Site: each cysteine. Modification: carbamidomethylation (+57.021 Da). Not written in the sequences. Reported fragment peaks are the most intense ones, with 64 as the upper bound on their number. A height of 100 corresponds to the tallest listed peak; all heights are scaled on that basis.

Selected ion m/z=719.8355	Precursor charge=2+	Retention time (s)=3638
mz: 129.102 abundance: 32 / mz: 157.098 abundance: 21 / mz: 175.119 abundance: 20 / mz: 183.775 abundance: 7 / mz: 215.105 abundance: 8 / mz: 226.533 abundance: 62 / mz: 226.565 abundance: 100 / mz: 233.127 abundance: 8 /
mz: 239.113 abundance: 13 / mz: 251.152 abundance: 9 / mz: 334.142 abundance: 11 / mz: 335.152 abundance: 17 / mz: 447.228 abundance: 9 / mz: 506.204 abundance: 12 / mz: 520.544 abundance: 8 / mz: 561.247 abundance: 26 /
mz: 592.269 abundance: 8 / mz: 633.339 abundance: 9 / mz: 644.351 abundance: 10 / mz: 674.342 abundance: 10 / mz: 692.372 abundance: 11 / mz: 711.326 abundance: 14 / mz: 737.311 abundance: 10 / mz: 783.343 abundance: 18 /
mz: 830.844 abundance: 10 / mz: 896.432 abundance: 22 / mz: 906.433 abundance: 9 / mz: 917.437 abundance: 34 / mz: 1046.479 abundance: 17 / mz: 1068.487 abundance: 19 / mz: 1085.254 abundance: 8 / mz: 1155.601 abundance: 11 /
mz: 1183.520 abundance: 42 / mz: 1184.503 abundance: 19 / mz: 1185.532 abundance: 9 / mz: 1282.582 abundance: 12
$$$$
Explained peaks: y1+ (175.119), y6+ (783.343), y7+ (896.432), y9+ (1068.487), y10+ (1183.520), y11+ (1282.582), b2+ (157.098), a2+ (129.102), parent-NH3++ (711.326)
Assignment: GVVDGDLCETFAR, 0.99
Modified residues: only the fixed ones
Calculated monoisotopic mass: 1437.6558 Da
Precursor mass error: +0.4 ppm
Explained intensity: 30%
Cleavages seen: 6 of 12
Protein match: Pre-mRNA-splicing factor RSE1 (FOMPIDRAFT_95487, S8EML1)
Residues: 1167-1179
Order not shown by the fragments: G1-V2, G5-D6, C8-A12

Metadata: Source species: Fomitopsis pinicola. Proteolytic enzyme: trypsin. Instrument = Orbitrap Exploris 480.